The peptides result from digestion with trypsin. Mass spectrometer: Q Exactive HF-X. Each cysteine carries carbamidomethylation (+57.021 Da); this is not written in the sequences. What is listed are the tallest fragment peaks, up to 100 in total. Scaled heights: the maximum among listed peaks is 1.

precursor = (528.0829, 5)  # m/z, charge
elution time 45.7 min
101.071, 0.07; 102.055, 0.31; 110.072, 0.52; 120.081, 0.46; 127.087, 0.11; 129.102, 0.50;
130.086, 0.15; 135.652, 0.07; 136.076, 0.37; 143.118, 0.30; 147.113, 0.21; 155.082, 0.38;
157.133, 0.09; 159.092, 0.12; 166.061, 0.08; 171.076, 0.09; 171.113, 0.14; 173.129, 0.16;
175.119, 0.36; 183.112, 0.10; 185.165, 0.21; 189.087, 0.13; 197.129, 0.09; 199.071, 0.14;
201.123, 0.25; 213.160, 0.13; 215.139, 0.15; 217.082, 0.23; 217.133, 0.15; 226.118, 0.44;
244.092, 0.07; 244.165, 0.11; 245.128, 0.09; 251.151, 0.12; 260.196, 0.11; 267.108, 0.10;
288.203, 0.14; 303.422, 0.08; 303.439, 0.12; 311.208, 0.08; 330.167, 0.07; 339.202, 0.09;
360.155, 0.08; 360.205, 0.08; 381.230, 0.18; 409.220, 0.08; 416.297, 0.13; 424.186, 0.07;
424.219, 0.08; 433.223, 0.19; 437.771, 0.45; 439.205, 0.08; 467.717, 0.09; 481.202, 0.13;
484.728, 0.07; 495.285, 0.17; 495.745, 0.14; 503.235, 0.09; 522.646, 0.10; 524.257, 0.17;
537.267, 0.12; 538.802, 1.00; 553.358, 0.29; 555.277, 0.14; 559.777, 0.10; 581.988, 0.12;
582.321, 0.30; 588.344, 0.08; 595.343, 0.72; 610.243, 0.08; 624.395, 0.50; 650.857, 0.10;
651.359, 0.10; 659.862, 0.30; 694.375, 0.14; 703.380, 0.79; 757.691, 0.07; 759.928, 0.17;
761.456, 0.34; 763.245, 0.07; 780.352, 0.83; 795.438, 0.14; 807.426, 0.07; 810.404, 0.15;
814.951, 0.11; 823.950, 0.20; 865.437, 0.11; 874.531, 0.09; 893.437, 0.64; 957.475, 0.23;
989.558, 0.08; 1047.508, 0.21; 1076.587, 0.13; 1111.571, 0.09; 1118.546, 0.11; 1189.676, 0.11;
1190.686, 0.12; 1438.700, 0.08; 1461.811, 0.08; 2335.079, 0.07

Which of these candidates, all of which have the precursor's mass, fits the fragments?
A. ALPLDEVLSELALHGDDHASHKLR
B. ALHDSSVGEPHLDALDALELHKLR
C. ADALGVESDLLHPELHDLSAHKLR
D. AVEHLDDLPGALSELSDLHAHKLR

D, i.e. AVEHLDDLPGALSELSDLHAHKLR. Totals of matched b and y ions: 5 for A, 4 for B, 10 for C and 29 for D.

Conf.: 99%
Ions assigned: 538.80 y9++; 780.35 b7+; 703.38 y12++; 595.34 y10++; 893.44 b8+; 110.07 imm(H); 624.40 y5+; 437.77 y7++; 226.12 PGA internal; 155.08 PG internal; 175.12 y1+; 761.46 y6+; 102.06 imm(E); 659.86 y11++; 143.12 a2+; 553.36 y4+; 201.12 LS internal; 217.08 SE internal; 1047.51 b10+; 823.95 y15++; 381.23 y6++; 524.26 b10++; 495.29 y8++; 759.93 y13++; 173.13 LS-CO internal; 555.28 PGALSE internal; 171.11 b2+; 199.07 SE-H2O internal; 495.75 b9++; 694.38 y12-H2O++; 288.20 y2+; 795.44 y14++; 1076.59 y9+; 189.09 SE-CO internal; 416.30 y3+; 481.20 HLDD internal; 581.99 y16+++; 251.15 HL internal; 1190.69 y10+ isotope; 1118.55 b11+; 127.09 PG-CO internal; 865.44 a8+; 814.95 y15-H2O++; 1189.68 y10+; 651.36 y11-NH3++; 183.11 LS-H2O internal; 267.11 EH internal; 650.86 y11-H2O++; 559.78 b11++; 339.20 LPGA internal; 874.53 y7+; 989.56 y8+; 330.17 LSE internal